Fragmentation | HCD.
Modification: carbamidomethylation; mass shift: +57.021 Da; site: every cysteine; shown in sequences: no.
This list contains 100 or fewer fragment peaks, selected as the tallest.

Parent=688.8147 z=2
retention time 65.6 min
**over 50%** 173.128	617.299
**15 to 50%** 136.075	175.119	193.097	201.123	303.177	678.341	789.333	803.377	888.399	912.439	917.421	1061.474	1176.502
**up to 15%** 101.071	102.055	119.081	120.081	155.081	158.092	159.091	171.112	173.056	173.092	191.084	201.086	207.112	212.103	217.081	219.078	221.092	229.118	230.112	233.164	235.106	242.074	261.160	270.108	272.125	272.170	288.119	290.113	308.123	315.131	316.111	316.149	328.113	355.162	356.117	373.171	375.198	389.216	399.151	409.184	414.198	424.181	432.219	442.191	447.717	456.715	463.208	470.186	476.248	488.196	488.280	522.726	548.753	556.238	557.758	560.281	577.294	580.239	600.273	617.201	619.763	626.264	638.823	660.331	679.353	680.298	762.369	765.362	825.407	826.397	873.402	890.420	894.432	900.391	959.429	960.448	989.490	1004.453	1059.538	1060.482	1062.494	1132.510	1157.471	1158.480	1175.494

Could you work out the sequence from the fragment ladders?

Precursor record: m/z 688.8147 | charge 2+ | neutral mass 1375.615 Da.

Reading from the C-terminal end, the y series starts at water plus a proton (19.018):
y1 175.119: +156.101 = R
y2 303.177: +128.058 = Q
y3 432.219: +129.042 = E
y4 560.281: +128.062 = Q
y5 617.299: +57.018 = G
y6 803.377: +186.078 = W
y7 917.421: +114.044 = N
y8 1004.453: +87.032 = S
y9 1061.474: +57.021 = G
y10 1176.502: +115.028 = D
Last y ion to MH+: 200.12 = a gap that could be L/I + S, or T + V

b ions read from the N-terminal end; the starting point is a proton (1.007):
b2 201.123: +200.116 = a gap that could be L/I + S, or T + V
b3 316.149: +115.026 = D
b4 373.171: +57.022 = G

What the steps support is [200.116]DGSNWGQEQR; they leave the rest open.

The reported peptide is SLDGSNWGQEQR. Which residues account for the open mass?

Gap 200.116 -> SL (200.116)
Total: 1375.612 Da calculated, 1375.615 Da from the precursor.

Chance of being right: 0.99
Fragment annotation:
  175.119 y1+
  303.177 y2+
  432.219 y3+
  560.281 y4+
  617.299 y5+
  803.377 y6+
  917.421 y7+
  1004.453 y8+
  1061.474 y9+
  1176.502 y10+
  201.123 b2+
  316.149 b3+
  373.171 b4+
  158.092 y1-NH3+
  600.273 y5-NH3+
  900.391 y7-NH3+
  522.726 y9-NH3++
  1158.480 y10-H2O+
  580.239 y10-NH3++
  355.162 b4-H2O+
  442.191 b5-H2O+
  556.238 b6-H2O+
  173.128 a2+
  680.298 parent-NH3++
  173.056 int(DG)
  229.118 int(LD)
  315.131 int(GQE)
  101.071 imm. Q
  102.055 imm. E
  159.091 imm. W